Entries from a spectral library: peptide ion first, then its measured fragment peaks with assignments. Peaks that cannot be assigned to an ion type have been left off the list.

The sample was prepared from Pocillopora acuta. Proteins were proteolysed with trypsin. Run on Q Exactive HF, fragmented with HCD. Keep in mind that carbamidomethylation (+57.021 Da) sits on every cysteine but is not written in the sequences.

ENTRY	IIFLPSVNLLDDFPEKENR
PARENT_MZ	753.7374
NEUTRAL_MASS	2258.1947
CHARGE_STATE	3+
# Product m/z	rel_int [%]	assignment
175.119	10	y1
185.092	11	internal PS
199.180	78	a2
227.175	83	b2
233.165	28	internal IF-CO
261.159	23	internal IF
289.162	12	y2
374.243	53	b3
398.202	18	internal PSVN
511.288	18	internal PSVNL
546.301	11	y4
745.364	11	y12++
772.394	38	y6
794.901	11	y13++
838.418	13	y14++
878.436	17	y15-NH3++
886.944	100	y15++
919.463	41	y7
943.488	12	y16++
1017.020	11	y17++
1034.492	28	y8
1149.517	47	y9
1262.603	46	y10
1375.689	15	y11
1489.731	23	y12
Certainty: 99%

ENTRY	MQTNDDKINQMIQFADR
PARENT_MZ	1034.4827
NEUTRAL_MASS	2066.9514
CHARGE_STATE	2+
# Product m/z	rel_int [%]	assignment
175.119	54	y1
260.106	35	b2
361.182	14	y3
446.150	11	internal TNDD
508.252	29	y4
636.310	47	y5
705.244	12	b6
749.397	32	y6
880.435	32	y7
896.420	12	y15-NH3++
904.932	26	y15++
928.418	14	b8-H2O
946.430	25	b8
991.460	10	y8-NH3
1008.487	27	y8
1025.482	22	parent-H2O++
1025.974	51	parent-NH3++
1060.475	12	b9
1105.513	11	y9-NH3
1122.537	100	y9
1188.536	10	b10
1235.619	57	y10
1363.714	27	y11
1478.740	24	y12
1593.768	14	y13
1707.797	14	b14
Certainty: 99%

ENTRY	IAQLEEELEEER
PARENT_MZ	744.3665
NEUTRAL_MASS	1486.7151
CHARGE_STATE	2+
# Product m/z	rel_int [%]	assignment
175.120	42	y1
185.129	32	b2
304.162	59	y2
313.187	57	b3
562.246	26	y4
675.330	30	y5
804.373	31	y6
933.420	54	y7
1062.458	79	y8
1175.537	100	y9
1374.646	30	y11
Certainty: 99%

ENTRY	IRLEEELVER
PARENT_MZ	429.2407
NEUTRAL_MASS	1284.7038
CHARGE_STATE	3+
# Product m/z	rel_int [%]	assignment
102.055	53	Imm-E
175.119	17	y1
253.165	16	b2-NH3
270.193	17	b2
403.230	100	y3
512.320	24	b4
516.314	28	y4
613.367	7	a5
627.344	7	y5-H2O
641.362	51	b5
645.360	8	y5
742.406	23	a6
770.402	87	b6
Certainty: 99%